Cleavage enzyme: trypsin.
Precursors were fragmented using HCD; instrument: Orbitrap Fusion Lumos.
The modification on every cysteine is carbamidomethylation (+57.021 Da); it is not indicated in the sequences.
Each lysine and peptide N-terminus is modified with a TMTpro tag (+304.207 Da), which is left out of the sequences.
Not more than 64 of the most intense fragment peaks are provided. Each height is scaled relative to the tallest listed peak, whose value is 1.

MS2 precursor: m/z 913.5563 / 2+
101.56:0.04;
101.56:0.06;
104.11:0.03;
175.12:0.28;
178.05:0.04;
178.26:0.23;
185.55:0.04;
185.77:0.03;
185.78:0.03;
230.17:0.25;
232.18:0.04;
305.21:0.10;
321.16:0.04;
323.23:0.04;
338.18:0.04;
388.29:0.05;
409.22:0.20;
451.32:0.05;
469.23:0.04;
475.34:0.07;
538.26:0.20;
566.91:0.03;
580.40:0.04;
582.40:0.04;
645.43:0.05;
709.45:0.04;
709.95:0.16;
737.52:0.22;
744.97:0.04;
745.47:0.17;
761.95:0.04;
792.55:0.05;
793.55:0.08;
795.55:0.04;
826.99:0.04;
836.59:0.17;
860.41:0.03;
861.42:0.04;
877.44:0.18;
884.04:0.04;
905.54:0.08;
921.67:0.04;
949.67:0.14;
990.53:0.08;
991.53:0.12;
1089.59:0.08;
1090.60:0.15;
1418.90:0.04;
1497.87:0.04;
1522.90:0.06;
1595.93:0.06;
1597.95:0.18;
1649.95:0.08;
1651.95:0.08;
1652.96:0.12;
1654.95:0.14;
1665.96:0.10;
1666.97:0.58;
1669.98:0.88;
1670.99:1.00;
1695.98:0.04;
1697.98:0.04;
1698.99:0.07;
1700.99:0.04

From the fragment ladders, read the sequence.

The uncharged mass of the precursor at m/z 913.5563 (2+) is 1825.098 Da.

Reading from the C-terminal end, the y series starts at water plus a proton (19.018):
y1 175.12: +156.10 = R
y2 338.18: +163.06 = Y
y3 409.22: +71.04 = A
y4 538.26: +129.04 = E
y(n) 877.44: +339.18 = a gap that this step does not resolve
y(n) 990.53: +113.09 = L/I
y(n) 1089.59: +99.06 = V
Last y -> MH+ (whole peptide): 736.52 = K(+304.21) with the terminal +304.21

b ladder, read from the N-terminal end, beginning with a proton (1.007):
b1 737.52: +736.51 = K(+304.21) with the terminal +304.21
b2 836.59: +99.07 = V
b3 949.67: +113.08 = L/I

These singly charged ions give only part of the sequence: KVL[gap 339.18]EAYR. Read L as L or I.

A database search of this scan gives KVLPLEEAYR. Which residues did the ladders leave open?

339.18 Da is PLE, whose residues add up to 339.179.
Its calculated mass is 1825.096 Da, and the precursor gives 1825.098.

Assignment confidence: 99%
Ion assignments: {"175.12": "y1", "338.18": "y2", "409.22": "y3", "538.26": "y4", "877.44": "y7", "990.53": "y8", "1089.59": "y9", "737.52": "b1", "836.59": "b2", "949.67": "b3", "580.40": "b5(2+)", "709.45": "b7(2+)", "744.97": "b8(2+)", "321.16": "y2-17", "860.41": "y7-17", "921.67": "a3", "469.23": "PLEE internal", "305.21": "cleaved tag"}